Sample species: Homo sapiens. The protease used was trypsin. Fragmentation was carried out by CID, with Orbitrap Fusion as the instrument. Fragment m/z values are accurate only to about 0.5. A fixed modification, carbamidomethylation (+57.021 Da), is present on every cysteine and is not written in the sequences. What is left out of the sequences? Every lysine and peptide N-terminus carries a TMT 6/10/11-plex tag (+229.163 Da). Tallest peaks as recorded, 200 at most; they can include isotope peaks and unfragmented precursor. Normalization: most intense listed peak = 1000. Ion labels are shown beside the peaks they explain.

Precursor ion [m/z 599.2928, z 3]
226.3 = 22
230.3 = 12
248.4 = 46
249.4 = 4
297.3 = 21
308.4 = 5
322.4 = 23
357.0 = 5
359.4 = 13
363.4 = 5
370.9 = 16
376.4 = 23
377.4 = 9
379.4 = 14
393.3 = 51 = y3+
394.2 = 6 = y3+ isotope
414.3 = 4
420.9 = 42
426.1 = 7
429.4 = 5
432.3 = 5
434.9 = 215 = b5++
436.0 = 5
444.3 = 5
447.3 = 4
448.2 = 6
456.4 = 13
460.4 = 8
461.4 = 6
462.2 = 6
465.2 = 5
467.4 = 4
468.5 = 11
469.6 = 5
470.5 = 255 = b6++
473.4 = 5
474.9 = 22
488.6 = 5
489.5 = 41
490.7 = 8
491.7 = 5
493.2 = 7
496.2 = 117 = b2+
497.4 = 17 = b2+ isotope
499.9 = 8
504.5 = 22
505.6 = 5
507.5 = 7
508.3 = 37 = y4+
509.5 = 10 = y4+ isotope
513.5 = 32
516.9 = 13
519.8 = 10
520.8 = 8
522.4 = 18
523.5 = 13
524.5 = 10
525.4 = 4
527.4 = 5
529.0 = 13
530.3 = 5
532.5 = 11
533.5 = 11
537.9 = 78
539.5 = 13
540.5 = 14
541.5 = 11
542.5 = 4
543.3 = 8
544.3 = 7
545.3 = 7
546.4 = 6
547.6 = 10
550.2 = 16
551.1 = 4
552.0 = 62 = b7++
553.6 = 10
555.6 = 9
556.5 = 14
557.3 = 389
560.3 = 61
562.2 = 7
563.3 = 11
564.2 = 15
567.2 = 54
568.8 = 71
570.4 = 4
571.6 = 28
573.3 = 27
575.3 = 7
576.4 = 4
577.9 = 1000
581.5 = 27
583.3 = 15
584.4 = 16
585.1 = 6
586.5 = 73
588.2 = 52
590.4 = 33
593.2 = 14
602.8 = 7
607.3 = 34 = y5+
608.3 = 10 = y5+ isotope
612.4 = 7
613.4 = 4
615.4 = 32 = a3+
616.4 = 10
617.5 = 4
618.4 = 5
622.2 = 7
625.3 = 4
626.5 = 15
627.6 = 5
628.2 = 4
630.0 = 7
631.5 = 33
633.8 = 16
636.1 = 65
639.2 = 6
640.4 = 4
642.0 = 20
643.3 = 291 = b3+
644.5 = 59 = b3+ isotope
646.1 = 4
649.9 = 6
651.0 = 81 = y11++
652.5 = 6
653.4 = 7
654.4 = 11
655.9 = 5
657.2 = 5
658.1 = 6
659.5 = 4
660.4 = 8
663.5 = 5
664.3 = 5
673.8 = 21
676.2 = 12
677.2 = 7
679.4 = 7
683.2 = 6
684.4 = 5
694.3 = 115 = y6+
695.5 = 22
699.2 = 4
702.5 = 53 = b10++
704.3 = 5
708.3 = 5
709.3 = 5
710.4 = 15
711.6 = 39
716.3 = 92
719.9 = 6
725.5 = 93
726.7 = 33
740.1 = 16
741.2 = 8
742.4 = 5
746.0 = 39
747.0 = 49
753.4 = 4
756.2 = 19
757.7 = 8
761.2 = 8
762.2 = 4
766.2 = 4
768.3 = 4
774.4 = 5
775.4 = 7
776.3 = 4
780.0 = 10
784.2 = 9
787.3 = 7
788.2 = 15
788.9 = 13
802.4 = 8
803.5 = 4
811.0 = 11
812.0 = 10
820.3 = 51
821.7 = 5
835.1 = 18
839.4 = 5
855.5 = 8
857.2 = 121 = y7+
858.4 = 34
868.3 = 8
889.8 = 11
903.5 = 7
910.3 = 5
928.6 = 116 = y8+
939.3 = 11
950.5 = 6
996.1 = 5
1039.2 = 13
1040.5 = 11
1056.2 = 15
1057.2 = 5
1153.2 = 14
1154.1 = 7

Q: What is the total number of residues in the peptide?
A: Its length is 13 residues.

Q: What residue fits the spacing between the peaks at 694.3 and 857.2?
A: Delta = 162.9; match: tyrosine (Y) (residue mass 163.1).

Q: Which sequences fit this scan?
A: EHFPQAYSVDMSR [confident]

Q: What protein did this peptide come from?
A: Tyrosine-protein phosphatase non-receptor type 23 (PTPN23, Q9H3S7), residues 159 to 171.

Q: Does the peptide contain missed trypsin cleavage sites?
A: No missed sites.